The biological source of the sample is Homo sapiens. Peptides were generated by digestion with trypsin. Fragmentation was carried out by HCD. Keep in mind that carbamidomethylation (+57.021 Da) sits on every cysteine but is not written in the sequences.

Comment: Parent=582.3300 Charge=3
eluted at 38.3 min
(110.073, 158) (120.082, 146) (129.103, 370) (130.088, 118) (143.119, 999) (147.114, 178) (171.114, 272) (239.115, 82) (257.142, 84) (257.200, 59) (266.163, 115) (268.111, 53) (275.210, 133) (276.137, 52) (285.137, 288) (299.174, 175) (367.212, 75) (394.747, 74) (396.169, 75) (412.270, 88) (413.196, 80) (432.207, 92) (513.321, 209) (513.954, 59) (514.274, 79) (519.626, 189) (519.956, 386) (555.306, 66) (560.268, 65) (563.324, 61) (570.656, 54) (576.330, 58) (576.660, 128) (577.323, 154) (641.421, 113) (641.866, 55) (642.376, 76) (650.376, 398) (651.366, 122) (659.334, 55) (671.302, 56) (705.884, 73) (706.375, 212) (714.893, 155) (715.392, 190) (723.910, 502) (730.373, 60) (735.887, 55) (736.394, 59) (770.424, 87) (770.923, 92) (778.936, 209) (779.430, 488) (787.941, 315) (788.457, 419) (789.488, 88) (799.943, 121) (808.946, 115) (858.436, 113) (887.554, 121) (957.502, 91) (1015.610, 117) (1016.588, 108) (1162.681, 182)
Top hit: GLQFHFQVFKTHKK
Est. probability: 99%
Modified residues: none
Formula: C84H125N23O18
Calculated mass: 1743.9573 Da
Precursor error: +6.2 ppm
Intensity explained: 73%
Organism: Homo sapiens
Precursor neutral mass: 1743.968 Da
Order taken from the database: none
Ion assignments:
y1 +K: 147.11
y2 +K: 275.21
y3 +H: 412.27
y4 +T: 513.32
y5 +K: 641.42
y6++ +F: 394.75
y7 +V: 887.55
y8 +Q: 1015.61
y9 +F: 1162.68
y10++ +H: 650.38
y11++ +F: 723.91
y12++ +Q: 787.94
y13+++ +L: 563.32
b2 +GL: 171.11
b3 +Q: 299.17
b6 +FHF: 730.37
b7 +Q: 858.44
b8 +V: 957.50
b12++: 735.89
b13++ +K: 799.94
y1-H2O: 129.10
y1-NH3: 130.09
y2-H2O: 257.20
y10-NH3++: 641.87
y11-NH3++: 715.39
y12-H2O++: 778.94
y12-NH3++: 779.43
a2: 143.12
parent-H2O+++: 576.33
parent-NH3+++: 576.66
internal-TH: 239.12
internal-FH-CO: 257.14
internal-HK: 266.16
internal-QF: 276.14
internal-FH: 285.14
internal-KTH: 367.21
internal-QFH: 413.20
internal-FHF: 432.21
internal-QFHF: 560.27
imm(H): 110.07
imm(F): 120.08
b12++ isotope: 736.39